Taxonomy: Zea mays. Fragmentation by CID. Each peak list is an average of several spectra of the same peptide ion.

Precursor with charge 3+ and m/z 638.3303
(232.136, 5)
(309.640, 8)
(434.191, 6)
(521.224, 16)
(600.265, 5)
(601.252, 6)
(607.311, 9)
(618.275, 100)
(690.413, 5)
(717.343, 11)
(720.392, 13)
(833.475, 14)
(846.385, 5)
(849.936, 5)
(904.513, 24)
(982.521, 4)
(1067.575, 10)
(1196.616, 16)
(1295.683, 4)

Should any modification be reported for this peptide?
Yes, namely deamidation on N16.

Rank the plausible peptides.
{"DVALAHILAYEVPSSN[Deamidated]GR": 0.99}

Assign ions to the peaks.
y_2 at 232.136, y_6 2+ at 309.640, y_4 at 434.191, y_5 at 521.224, y_6-H2O at 600.265, y_6-NH3 at 601.252, b_6 at 607.311, y_6 at 618.275, y_7 at 717.343, b_7 at 720.392, b_8 at 833.475, y_8 at 846.385, y_16 2+ at 849.936, b_9 at 904.513, b_10 at 1067.575, b_11 at 1196.616, b_12 at 1295.683

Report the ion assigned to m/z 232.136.
Peak m/z 232.136 -> y_2: the last 2 residues (GR), charge 1+.

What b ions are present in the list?
b6, b7, b8, b9, b10, b11 and b12.

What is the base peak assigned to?
Identity of m/z 618.275: y_6 - the last 6 residues (PSSNGR), charge 1+.